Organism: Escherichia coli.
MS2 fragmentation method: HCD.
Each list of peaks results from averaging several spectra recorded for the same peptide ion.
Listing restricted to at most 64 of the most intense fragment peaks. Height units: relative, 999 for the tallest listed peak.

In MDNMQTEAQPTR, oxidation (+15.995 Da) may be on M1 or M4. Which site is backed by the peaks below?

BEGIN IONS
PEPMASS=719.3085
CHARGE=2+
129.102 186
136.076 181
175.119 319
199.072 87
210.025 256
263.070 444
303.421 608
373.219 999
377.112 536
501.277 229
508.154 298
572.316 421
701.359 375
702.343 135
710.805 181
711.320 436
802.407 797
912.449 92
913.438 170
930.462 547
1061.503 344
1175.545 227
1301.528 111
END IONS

Site = M1; peptide = M[Oxidation]DNMQTEAQPTR. What is seen for b2 at 263.070, b3 at 377.112 and y9 at 1061.503 fits M1 and does not fit M4.

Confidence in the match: firm, 99%
Fragment assignments: 175.119 y1; 373.219 y3; 501.277 y4; 572.316 y5; 701.359 y6; 802.407 y7; 930.462 y8; 1061.503 y9; 1175.545 y10; 263.070 b2; 377.112 b3; 508.154 b4; 912.449 y8-H2O; 913.438 y8-NH3; 199.072 b2-CH4SO